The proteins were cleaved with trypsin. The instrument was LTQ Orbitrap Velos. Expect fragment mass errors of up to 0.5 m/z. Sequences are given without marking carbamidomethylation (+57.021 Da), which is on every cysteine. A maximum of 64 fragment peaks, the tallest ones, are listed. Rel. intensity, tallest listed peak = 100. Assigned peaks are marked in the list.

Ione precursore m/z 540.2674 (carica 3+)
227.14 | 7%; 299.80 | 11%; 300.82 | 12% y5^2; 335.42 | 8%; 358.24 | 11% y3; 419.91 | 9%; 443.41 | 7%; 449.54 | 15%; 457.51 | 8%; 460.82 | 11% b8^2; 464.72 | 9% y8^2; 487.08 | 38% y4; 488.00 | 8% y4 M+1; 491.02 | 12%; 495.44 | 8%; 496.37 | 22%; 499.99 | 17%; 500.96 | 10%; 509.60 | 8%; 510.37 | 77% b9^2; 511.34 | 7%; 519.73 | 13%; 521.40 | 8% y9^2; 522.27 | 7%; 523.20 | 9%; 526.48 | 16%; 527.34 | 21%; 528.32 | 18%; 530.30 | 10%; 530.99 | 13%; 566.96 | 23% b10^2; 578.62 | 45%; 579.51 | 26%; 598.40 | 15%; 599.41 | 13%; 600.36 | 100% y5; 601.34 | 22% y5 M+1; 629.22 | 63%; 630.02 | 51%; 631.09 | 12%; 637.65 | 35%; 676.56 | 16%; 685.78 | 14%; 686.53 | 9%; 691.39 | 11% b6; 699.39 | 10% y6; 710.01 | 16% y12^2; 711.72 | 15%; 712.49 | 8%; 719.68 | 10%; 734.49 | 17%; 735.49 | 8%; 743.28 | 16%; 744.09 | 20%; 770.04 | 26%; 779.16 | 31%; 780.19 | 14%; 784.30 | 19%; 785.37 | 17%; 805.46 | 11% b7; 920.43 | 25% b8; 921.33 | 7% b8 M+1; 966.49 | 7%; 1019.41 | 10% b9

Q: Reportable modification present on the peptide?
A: No modification to report.

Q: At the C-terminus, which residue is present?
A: It is lysine (K).

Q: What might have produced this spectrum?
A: {"TVDDFINDVIEPNK": "very high"}

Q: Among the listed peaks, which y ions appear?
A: y3, y4, y5, y6, y8, y9 and y12.